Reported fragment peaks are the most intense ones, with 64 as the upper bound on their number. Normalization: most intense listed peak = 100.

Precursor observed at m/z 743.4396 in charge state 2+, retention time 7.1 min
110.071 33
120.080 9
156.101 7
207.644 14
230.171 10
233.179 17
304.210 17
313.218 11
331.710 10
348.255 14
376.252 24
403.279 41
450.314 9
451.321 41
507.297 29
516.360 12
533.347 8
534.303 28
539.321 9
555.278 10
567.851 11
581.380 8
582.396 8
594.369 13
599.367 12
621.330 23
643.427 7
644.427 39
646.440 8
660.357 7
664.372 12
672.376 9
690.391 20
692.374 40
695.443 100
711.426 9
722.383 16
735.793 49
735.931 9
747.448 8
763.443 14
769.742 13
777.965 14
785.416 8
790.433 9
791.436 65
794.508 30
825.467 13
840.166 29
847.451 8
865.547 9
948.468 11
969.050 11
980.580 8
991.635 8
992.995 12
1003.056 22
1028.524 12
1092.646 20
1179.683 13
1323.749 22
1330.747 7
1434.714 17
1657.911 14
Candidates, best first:
  (+304.21)-AMGGAVPFK(+304.21): 0.99
Modifications: a TMTpro tag on the N-terminus and a TMTpro tag on K9; Chemical formula: C56[13C]14H114N12[15N]4O16S; Theoretical neutral mass: 1484.8671 Da; Taxon: Homo sapiens; Residues whose order the peaks leave open: P7-F8
Explained peaks: y1 (451.321), y3 (695.443), y4 (794.508), y5 (865.547), b1 (376.252), b2 (507.297), b4 (621.330), b5 (692.374), b6 (791.436), a1 (348.255), a6 (763.443), F immonium (120.080)

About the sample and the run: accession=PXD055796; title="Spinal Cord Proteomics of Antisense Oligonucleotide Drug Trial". Species sampled: Homo sapiens. Sample conditions: run type: fraction series; material: spinal cord tissue; extract: high-pH reversed-phase peptide fraction; fraction: 24. Protease: trypsin. Instrument and fragmentation method: Orbitrap Astral, HCD.